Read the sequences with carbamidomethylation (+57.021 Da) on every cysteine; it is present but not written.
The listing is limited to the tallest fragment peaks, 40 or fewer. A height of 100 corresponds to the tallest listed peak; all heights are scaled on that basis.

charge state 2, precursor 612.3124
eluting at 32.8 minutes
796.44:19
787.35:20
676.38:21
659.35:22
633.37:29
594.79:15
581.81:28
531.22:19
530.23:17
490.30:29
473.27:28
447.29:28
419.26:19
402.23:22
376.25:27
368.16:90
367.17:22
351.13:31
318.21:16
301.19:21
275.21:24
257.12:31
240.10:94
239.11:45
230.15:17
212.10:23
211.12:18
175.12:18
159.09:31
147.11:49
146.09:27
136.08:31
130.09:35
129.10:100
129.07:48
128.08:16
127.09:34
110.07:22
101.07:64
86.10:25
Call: QQQYWATK(carb)K (high)
Chemical formula: C55H82N16O16 | Calculated monoisotopic mass: 1222.6095 Da | Error: +0.6 ppm | Matched intensity: 65% | Protein match: RRM domain-containing protein (DPMN_128758, A0A9D4H026)
Interpreted peaks:
- 101.07: a1
- 129.10: y1-18
- 130.09: y1-17
- 136.08: imm Y
- 147.11: y1
- 159.09: imm W
- 239.11: b2-18
- 240.10: b2-17
- 257.12: b2
- 301.19: y2-17
- 318.21: y2
- 367.17: b3-18
- 368.16: b3-17
- 402.23: y3-17
- 419.26: y3
- 473.27: y4-17
- 490.30: y4
- 530.23: b4-18
- 531.22: b4-17
- 659.35: y5-17
- 676.38: y5
- 787.35: b6-18

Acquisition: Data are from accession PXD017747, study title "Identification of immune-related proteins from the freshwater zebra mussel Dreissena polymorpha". Species: Dreissena polymorpha. The proteins had been digested by trypsin. MS used: Q Exactive HF.